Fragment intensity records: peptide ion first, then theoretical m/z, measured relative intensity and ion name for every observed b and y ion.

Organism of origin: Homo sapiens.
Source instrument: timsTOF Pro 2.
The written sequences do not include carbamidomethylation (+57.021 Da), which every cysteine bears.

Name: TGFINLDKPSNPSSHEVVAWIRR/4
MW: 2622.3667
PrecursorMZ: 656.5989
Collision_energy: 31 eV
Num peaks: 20
306.145 642 b3
444.304 207 y3
450.282 999 y7²⁺
533.272 71 b5
583.333 521 y9²⁺
626.849 235 y10²⁺
630.383 464 y4
701.421 328 y5
718.891 407 y12²⁺
800.489 250 y6
819.429 885 y14²⁺
862.916 378 b16²⁺
867.955 442 y15²⁺
899.557 342 y7
932.003 599 y16²⁺
989.516 150 y17²⁺
1028.600 71 y8
1046.058 428 y18²⁺
1103.080 328 y19²⁺
1637.851 364 y14

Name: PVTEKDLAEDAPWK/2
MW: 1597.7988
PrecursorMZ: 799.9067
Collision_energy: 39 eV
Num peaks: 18
298.176 505 b3
333.192 528 y2
427.219 276 b4
430.245 138 y3
501.282 815 y4
555.314 126 b5
616.309 253 y5
670.341 999 b6
745.352 253 y6
783.425 494 b7
816.389 264 y7
929.473 838 y8
1044.500 333 y9
1098.531 299 b10
1172.595 264 y10
1301.637 138 y11
1402.685 276 y12
1501.753 241 y13

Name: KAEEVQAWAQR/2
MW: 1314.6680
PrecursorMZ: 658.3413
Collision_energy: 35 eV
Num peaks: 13
329.182 788 b3
374.215 455 y3
557.293 566 b5
560.294 289 y4
631.331 633 y5
685.352 433 b6
756.389 566 b7
759.390 655 y6
858.458 122 y7
942.468 544 b8
987.501 244 y8
1116.543 999 y9
1187.580 389 y10

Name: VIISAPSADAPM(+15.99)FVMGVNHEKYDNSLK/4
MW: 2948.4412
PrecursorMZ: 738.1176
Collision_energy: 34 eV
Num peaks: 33
213.160 389 b2
260.197 735 y2
326.244 485 b3
347.229 272 y3
413.276 617 b4
461.272 169 y4
484.313 676 b5
567.283 426 y9²⁺
576.299 162 y5
624.304 661 y10²⁺
668.398 492 b7
702.349 999 y12²⁺
739.362 73 y6
739.435 176 b8
767.870 470 y13²⁺
817.404 602 y14²⁺
854.462 169 b9
867.457 287 y7
890.938 294 y15²⁺
925.499 162 b10
964.456 287 y16²⁺
996.500 367 y8
1012.982 257 y17²⁺
1048.501 654 y18²⁺
1106.014 191 y19²⁺
1133.559 500 y9
1141.533 169 y20²⁺
1185.049 360 y21²⁺
1233.575 345 y22²⁺
1247.601 242 y10
1312.610 162 y24²⁺
1316.656 264 b13
1534.732 154 y13

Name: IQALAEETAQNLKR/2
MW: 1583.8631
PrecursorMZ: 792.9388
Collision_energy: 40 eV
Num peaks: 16
242.150 474 b2
303.214 237 y2
313.187 999 b3
416.298 299 y3
426.271 515 b4
497.308 886 b5
530.341 598 y4
626.351 536 b6
658.399 618 y5
729.437 566 y6
830.484 391 y7
959.527 453 y8
1088.569 608 y9
1159.607 937 y10
1272.691 113 y11
1343.728 598 y12

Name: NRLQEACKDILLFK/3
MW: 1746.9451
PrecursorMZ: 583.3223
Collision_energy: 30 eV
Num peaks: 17
294.181 178 y2
384.235 438 b3
512.294 178 b4
520.349 178 y4
554.315 383 y9²⁺
558.267 561 b9²⁺
614.809 999 b10²⁺
633.433 68 y5
641.337 370 b5
671.351 294 b11²⁺
712.374 280 b6
739.408 280 y12²⁺
748.460 520 y6
872.404 383 b7
876.555 472 y7
1036.586 68 y8
1115.526 144 b9

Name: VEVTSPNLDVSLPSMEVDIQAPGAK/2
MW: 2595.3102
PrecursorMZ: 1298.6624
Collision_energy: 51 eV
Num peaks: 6
372.224 999 y4
799.431 299 y8
1054.542 781 b10
1254.658 425 b12
1342.667 149 y13
1542.783 390 y15

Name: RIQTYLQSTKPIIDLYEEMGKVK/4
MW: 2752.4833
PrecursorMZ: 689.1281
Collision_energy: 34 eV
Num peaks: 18
281.673 845 y5²⁺
398.251 184 b3
431.298 830 y4
499.299 983 b4
562.338 707 y5
662.362 154 b5
691.381 307 y6
715.412 154 b12²⁺
767.913 999 y13²⁺
771.954 154 b13²⁺
820.423 553 y7
829.467 507 b14²⁺
903.505 338 b7
983.487 154 y8
1096.571 446 y9
1128.103 307 y19²⁺
1211.598 353 y10
1219.679 415 b10

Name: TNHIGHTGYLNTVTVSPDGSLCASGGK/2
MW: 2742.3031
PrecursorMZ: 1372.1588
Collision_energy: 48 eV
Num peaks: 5
466.241 924 b4
836.393 624 y9
1048.473 749 y11
1094.538 999 b10
1309.628 649 b12

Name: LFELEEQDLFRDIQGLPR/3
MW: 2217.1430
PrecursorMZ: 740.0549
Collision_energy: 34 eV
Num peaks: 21
261.160 427 b2
385.256 76 y3
390.202 543 b3
442.277 251 y4
477.778 58 y8²⁺
503.286 152 b4
551.312 397 y9²⁺
570.336 193 y5
607.854 374 y10²⁺
632.329 234 b5
665.367 508 y11²⁺
683.420 450 y6
729.397 339 y12²⁺
768.372 310 b12²⁺
793.918 356 y13²⁺
824.914 181 b13²⁺
858.439 497 y14²⁺
914.981 999 y15²⁺
979.503 800 y16²⁺
1053.037 491 y17²⁺
1214.700 304 y10